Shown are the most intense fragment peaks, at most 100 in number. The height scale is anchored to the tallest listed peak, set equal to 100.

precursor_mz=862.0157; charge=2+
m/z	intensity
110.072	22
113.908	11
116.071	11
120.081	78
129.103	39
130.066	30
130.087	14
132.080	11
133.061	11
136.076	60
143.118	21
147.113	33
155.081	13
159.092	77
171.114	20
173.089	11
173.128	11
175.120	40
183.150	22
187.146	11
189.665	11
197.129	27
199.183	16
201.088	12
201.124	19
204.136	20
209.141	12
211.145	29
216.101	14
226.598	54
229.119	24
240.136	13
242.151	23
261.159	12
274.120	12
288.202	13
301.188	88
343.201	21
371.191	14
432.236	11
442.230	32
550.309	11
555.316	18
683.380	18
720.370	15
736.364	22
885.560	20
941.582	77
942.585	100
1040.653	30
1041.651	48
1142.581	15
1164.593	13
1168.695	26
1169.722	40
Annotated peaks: 175.120 = y1 +R | 288.202 = y2 +I | 941.582 = y9 | 1040.653 = y10 +V | 1168.695 = y11 +Q | 242.151 = b3 +AAV | 371.191 = b4 +E | 442.230 = b5 +A | 555.316 = b6 +L | 683.380 = b7 +Q | 343.201 = a4
Match: AAVEALQVGSPLSIVIR [0.99]
Modifications: none
Chemical formula: C77H135N21O23
Calculated monoisotopic mass: 1722.0040 Da
Mass error: +7.5 ppm
Matched intensity: 21%
Backbone bonds with an ion: 8 of 16
Precursor neutral mass: 1722.017 Da

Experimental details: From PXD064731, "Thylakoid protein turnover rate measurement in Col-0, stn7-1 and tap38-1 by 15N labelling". Organism of origin: Arabidopsis thaliana. The study asks how state transitions affect thylakoid protein turnover in Arabidopsis. In vivo 15N labelling was used to measure turnover rates in wild type Col-0 and in stn7-1 and tap38-1 knockout mutants, which are locked in State I and State II respectively. Only two wild-type runs, at labelling time points T0 and T1, are present here. The sample: strain: Col-0; genotype: wild type; treatment: 15N metabolic labelling. The proteins had been digested by trypsin. Recorded with HCD fragmentation (instrument: Orbitrap Exploris 240).